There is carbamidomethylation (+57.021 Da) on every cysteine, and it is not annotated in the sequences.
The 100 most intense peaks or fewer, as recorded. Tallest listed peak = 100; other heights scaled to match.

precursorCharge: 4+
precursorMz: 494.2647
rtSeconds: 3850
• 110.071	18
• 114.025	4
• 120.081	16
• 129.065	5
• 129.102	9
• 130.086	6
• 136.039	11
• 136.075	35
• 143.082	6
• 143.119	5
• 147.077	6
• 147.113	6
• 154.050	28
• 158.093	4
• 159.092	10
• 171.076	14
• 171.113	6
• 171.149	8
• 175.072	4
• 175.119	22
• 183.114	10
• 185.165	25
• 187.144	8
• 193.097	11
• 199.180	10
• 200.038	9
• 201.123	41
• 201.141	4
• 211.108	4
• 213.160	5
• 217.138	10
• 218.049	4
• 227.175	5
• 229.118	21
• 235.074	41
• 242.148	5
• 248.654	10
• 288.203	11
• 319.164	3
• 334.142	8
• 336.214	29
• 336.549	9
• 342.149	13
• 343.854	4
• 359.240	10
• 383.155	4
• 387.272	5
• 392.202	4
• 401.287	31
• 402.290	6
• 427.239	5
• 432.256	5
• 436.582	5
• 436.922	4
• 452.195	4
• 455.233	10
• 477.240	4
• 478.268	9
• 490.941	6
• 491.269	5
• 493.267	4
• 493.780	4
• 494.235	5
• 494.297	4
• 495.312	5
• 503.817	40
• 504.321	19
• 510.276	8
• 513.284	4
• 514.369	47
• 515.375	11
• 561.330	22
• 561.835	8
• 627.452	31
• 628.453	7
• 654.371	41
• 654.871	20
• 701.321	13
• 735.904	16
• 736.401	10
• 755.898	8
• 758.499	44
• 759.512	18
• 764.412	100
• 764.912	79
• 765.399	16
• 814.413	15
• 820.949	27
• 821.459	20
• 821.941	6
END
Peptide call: SM(ox)VLGYWDIRGLAHAIR
ID confidence: 99%
Elemental formula: C89H140N26O23S
Theoretical neutral mass: 1973.0305 Da
Precursor mass error: -0.4 ppm
Backbone bonds with an ion: 11 of 16
Order not fixed by the main ion series: S1-M2, I9-A13
Annotated peaks: 764.412: y13++; 764.912: y13++ isotope; 235.074: b2; 654.371: y11++; 503.817: y9++; 136.075: imm. Y; 336.214: y9+++; 820.949: y14++; 185.165: int(VL-CO); 175.119: y1; 561.330: y10++; 654.871: y11++ isotope; 504.321: y9++ isotope; 110.071: imm. H; 735.904: y12++; 171.076: b2-CH4SO; 288.203: y2; 159.092: imm. W; 359.240: y3; 736.401: y12++ isotope; 248.654: y4++; 478.268: parent-CH4SO++++; 336.549: y9+++ isotope; 334.142: b3; 561.835: y10++ isotope; 755.898: y13-NH3++; 490.941: y12+++; 171.113: int(LG); 213.160: int(VL); 436.582: y11+++; 143.119: int(LG-CO); 242.148: int(GLA); 158.093: y1-NH3
Probable co-eluting peptide: EVMLILIR (2+, m/z 493.81): 229.118: b2; 401.287: y3; 514.369: y4; 627.452: y5; 758.499: y6

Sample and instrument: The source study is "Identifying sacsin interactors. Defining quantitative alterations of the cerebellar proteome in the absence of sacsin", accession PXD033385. Species in the dataset: Homo sapiens and Mus musculus. Protein cleavage by trypsin. The peptide ions were fragmented by HCD.